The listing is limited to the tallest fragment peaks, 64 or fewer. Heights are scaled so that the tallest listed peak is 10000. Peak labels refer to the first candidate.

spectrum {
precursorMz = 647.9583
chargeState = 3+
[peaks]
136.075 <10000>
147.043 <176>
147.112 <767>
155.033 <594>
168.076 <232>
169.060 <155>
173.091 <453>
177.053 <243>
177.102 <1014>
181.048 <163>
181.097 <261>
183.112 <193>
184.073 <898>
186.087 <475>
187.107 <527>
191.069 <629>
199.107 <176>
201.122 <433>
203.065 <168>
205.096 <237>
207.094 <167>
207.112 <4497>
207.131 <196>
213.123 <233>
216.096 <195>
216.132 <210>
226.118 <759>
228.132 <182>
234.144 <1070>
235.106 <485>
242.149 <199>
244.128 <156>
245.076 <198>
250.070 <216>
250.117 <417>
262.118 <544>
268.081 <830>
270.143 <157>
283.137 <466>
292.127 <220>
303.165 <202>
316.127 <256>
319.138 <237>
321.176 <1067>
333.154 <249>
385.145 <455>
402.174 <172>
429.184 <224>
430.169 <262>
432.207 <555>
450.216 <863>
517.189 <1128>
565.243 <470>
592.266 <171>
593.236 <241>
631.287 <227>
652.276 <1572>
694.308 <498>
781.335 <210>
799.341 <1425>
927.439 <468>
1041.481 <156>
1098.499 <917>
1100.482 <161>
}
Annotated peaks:
m/z 136.075: imm(Y)
m/z 147.112: y1
m/z 177.102: int(GF-CO)
m/z 186.087: int(QG)
m/z 203.065: int(SD)
m/z 205.096: int(GF)
m/z 207.112: a2
m/z 216.132: y2-H2O
m/z 234.144: y2
m/z 235.106: b2
m/z 245.076: int(DE)
m/z 262.118: int(FN)
m/z 292.127: int(YQ)
m/z 303.165: y3-H2O
m/z 319.138: int(GFN)
m/z 321.176: y3
m/z 333.154: int(QGF)
m/z 402.174: b4-H2O
m/z 432.207: y4-H2O
m/z 450.216: y4
m/z 565.243: y5
m/z 631.287: y11 2+
m/z 652.276: y6
m/z 781.335: y7-H2O
m/z 799.341: y7
m/z 927.439: y8
m/z 1041.481: y9
m/z 1098.499: y10
Best candidate: AYQGFNYGNKFSDESSK
Estimated probability: 99%
Alternative assignments: n/a
Modified residues: none
Formula: C86H120N22O30
Monoisotopic mass: 1940.8541 Da
Precursor mass error: -0.5 ppm
Backbone bonds with an ion: 12 of 16
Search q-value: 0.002
Protein's organism: Aspergillus niger
Precursor neutral mass: 1940.853 Da
Termini: one end was not made by the enzyme
Residues the ladder does not order: A1-Y2, Q3-N6

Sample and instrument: Sample from Aspergillus niger. Conditions of this sample: extract: tryptic peptides. Proteolysis was carried out with trypsin. Mass spectrometer used: Q Exactive.